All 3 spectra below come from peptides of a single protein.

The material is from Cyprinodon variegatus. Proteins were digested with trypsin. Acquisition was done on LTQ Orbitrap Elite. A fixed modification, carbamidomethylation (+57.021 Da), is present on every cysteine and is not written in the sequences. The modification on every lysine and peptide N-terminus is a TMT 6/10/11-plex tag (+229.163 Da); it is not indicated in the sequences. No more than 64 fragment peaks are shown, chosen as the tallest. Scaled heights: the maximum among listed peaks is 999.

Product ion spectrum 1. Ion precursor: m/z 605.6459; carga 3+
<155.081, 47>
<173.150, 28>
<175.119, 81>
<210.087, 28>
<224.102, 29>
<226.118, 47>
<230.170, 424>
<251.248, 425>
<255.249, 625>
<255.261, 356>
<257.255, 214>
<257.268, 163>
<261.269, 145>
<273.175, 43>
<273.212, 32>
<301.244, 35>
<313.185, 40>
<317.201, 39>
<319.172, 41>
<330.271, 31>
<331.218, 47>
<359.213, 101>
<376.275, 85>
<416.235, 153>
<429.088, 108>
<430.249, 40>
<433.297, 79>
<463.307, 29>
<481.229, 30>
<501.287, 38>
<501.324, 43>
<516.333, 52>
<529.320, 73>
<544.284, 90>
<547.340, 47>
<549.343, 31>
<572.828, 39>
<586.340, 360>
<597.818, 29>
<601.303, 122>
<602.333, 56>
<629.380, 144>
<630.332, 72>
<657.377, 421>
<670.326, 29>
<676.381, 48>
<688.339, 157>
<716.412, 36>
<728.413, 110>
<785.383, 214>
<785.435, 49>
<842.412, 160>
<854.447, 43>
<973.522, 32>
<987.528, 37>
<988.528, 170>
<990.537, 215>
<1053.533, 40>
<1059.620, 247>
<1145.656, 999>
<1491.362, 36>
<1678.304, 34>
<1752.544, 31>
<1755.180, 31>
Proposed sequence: GEIGAAGSTGPSGPQGSR
Confidence: almost certain
Explained peaks: 175.12 y1, 319.17 y3, 544.28 y5, 601.30 y6, 688.34 y7, 785.38 y8, 842.41 y9, 416.24 b2, 529.32 b3, 586.34 b4, 657.38 b5, 728.41 b6, 785.44 b7, 973.52 b9, 670.33 y7-18, 501.32 a3, 629.38 a5, 313.19 internal IGAA, 230.17 cleaved tag

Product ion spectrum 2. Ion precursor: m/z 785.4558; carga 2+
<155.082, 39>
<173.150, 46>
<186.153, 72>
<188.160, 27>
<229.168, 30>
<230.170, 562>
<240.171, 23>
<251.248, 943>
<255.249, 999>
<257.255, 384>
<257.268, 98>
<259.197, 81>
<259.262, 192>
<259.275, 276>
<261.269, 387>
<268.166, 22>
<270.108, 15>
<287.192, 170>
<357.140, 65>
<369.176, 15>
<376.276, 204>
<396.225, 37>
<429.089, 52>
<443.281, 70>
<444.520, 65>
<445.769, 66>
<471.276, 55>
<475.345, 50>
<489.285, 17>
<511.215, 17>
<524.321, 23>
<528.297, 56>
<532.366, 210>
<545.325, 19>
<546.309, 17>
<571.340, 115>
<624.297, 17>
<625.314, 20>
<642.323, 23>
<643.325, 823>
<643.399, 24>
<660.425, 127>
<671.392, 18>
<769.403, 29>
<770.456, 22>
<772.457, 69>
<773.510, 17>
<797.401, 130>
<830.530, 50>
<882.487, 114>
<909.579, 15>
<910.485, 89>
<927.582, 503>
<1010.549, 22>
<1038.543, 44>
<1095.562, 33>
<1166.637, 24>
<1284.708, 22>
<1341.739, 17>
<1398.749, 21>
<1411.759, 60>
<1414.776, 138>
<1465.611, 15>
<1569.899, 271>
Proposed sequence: GPSGDPGLQGVK
Confidence: almost certain
Explained peaks: 376.28 y1, 475.35 y2, 532.37 y3, 660.43 y4, 773.51 y5, 830.53 y6, 927.58 y7, 287.19 b1, 471.28 b3, 528.30 b4, 643.33 b5, 797.40 b7, 910.49 b8, 1038.54 b9, 1095.56 b10, 643.40 y4-17, 625.31 b5-18, 259.20 a1, 443.28 a3, 769.40 a7, 882.49 a8, 1010.55 a9, 1569.90 precursor, 268.17 internal PGL, 270.11 internal GDP, 357.14 internal PSGD, 396.23 internal PGLQ, 511.22 internal PSGDPG, 230.17 cleaved tag

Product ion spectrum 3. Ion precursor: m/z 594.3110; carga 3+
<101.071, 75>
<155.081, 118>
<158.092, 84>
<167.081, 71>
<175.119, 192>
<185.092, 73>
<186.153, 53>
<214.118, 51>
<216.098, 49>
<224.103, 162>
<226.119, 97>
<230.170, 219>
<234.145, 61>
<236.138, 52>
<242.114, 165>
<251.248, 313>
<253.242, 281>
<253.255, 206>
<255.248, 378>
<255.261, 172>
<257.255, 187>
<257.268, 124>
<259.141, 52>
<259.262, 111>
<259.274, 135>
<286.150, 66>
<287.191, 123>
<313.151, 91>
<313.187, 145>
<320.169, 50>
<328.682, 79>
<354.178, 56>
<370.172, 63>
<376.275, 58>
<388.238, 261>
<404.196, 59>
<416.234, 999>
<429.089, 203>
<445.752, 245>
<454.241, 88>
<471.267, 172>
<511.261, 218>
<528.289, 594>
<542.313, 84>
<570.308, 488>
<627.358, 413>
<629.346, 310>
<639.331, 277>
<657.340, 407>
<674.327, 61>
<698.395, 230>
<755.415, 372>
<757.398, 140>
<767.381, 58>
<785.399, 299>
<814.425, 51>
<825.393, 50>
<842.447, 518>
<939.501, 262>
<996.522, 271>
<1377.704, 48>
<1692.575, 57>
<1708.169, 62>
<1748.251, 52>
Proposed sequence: GEPGSQGPSGAVGPAGAR
Confidence: almost certain
Explained peaks: 175.12 y1, 471.27 y5, 236.14 y5^2, 528.29 y6, 627.36 y7, 698.40 y8, 755.42 y9, 842.45 y10, 939.50 y11, 996.52 y12, 287.19 b1, 416.23 b2, 570.31 b4, 657.34 b5, 785.40 b6, 158.09 y1-17, 286.15 y3-17, 454.24 y5-17, 511.26 y6-17, 639.33 b5-18, 767.38 b6-18, 825.39 b7-17, 388.24 a2, 542.31 a4, 629.35 a5, 155.08 internal PG, 167.08 internal PS-18, 185.09 internal PS, 216.10 internal SQ, 224.10 internal PGS-18, 226.12 internal GPA, 242.11 internal PGS, 313.15 internal PSGA, 370.17 internal PGSQ, 101.07 imm(Q), 230.17 cleaved tag

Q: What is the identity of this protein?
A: Collagen, type I, alpha 2 (A0A3Q2FX51).

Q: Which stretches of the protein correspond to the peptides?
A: GEIGAAGSTGPSGPQGSR (238-255), GPSGDPGLQGVK (316-327), GEPGSQGPSGAVGPAGAR (935-952).

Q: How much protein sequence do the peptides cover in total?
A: 4% of the sequence (48 out of 1318 residues).